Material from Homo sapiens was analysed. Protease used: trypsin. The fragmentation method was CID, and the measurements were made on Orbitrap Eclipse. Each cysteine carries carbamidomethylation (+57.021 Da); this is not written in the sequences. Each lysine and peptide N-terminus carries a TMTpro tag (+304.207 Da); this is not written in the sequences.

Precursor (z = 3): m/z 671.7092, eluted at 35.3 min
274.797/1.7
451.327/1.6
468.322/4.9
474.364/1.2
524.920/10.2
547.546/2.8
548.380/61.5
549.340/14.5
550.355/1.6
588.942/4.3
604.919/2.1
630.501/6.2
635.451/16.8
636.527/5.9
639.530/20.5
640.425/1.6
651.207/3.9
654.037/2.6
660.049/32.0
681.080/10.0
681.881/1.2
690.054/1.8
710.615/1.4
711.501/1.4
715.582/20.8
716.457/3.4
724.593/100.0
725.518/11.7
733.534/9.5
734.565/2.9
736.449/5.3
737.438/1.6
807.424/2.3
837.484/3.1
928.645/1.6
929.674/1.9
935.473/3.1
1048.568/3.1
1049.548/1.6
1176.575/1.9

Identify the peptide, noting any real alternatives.
EGSTQQLQTTSPK
P(correct): 99%

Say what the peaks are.
451.327 = y1, 548.380 = y2, 736.449 = y4, 807.424 = b5, 837.484 = y5, 935.473 = b6, 1048.568 = b7, 1176.575 = b8

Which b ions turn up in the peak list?
b5, b6, b7 and b8.

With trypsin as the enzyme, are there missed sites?
Zero.